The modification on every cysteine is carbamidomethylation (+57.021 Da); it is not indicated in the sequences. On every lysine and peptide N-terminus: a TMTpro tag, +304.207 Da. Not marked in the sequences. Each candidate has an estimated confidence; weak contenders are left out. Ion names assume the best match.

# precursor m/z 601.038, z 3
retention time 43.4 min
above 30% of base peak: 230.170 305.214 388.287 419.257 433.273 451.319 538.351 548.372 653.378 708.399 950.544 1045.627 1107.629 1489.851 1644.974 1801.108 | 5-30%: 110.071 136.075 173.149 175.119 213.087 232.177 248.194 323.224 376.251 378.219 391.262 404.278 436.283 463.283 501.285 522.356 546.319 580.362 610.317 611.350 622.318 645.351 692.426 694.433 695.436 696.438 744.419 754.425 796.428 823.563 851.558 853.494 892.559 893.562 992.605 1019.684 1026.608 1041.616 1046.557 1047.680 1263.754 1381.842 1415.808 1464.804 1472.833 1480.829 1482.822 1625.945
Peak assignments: 538.351 = y2, 305.214 = tag ion, 451.319 = y1, 950.544 = y6, 1801.108 = p, 419.257 = b1, 653.378 = y3, 754.425 = y4, 851.558 = b2, 823.563 = a2, 1263.754 = b6, 1019.684 = a4, 1047.680 = b4, 853.494 = y5, 391.262 = a1
Plausible peptides:
  NKPVTN(deam)SK	0.99
Matched intensity: 36% | Bonds covered: 7 of 7 | Source protein: Eukaryotic translation initiation factor 2A (Eif2a, Q8BJW6) | Neutral mass: 1800.092 Da | Order not fixed by the main ion series: none

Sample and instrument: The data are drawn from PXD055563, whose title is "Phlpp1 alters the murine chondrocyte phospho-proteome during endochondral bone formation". The sample was sourced from Mus musculus. Conditions of this sample: material: chondrocytes; extract: total protein (unenriched); fraction: 12. Peptides were generated by digestion with trypsin. The instrument used was Orbitrap Fusion Lumos.